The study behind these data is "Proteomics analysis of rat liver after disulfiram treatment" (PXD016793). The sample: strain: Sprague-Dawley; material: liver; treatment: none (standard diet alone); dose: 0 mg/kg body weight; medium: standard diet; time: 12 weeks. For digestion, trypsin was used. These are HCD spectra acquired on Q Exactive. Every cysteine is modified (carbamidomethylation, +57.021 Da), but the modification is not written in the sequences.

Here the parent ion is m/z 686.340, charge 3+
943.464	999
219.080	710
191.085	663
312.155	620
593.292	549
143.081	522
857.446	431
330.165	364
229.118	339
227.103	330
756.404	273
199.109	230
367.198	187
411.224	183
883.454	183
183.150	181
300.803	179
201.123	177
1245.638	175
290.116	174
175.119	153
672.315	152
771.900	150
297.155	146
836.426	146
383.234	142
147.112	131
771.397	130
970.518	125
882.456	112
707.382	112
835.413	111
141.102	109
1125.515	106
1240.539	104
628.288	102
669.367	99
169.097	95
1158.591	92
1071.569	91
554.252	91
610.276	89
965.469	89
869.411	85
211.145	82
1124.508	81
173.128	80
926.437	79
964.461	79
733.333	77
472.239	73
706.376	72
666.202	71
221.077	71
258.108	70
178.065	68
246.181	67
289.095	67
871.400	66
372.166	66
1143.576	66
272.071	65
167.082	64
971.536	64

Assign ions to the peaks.
y1 (147.112), y2 (246.181), y3 (383.234), y6 (669.367), y7 (756.404), y8 (857.446), y9 (970.518), y10 (1071.569), y11 (1158.591), y12 (1245.638), y15 2+ (771.397), b2 (219.080), b3 (290.116), a2 (191.085), int PAQ (297.155), y15 2+ iso1 (771.900)

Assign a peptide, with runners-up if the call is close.
SMAPEPAQSSTITSSAQHVK
Assignment confidence: high, 99%
Probably co-isolated: MDCQEIPEGYK (2+), giving y3 (367.198), y5 (593.292), y6 (706.376), y7 (835.413)